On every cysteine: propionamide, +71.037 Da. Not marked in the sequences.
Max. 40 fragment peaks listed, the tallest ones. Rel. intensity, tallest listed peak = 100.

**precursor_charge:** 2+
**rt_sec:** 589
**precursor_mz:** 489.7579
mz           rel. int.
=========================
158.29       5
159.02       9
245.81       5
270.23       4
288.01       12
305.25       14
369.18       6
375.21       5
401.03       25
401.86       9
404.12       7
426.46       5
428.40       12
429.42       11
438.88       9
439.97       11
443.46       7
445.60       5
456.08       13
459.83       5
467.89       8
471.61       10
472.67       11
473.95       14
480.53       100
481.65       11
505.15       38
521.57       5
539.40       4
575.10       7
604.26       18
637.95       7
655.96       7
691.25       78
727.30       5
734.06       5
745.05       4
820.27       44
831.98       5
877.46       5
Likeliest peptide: TGESVTVASK
Certainty: 99%
Elemental formula: C40H71N11O17
Theoretical neutral mass: 977.5029 Da
Mass error: -1.7 ppm
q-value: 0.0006
Measured neutral mass: 977.501 Da
Residues whose order the peaks leave open: A8-K10
Peak labels:
m/z 480.53: p-18^2
m/z 691.25: y7
m/z 820.27: y8
m/z 505.15: y5
m/z 604.26: y6
m/z 473.95: b5
m/z 305.25: y3
m/z 456.08: b5-18
m/z 288.01: b3
m/z 159.02: b2
m/z 575.10: b6
m/z 404.12: y4
m/z 727.30: b8-18
m/z 877.46: y9

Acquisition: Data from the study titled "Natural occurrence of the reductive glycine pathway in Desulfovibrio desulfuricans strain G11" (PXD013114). Material from Desulfovibrio falkowii was analysed. Sample conditions: strain: G11 (DSM 7057); material: cells; medium: heterotrophic (acetate/H2/CO2/sulphate); time: late exponential phase. The enzyme used for digestion was trypsin. Fragment spectra were generated by CID and measured on LTQ Orbitrap. MS2 resolution: low (0.5 m/z tolerance).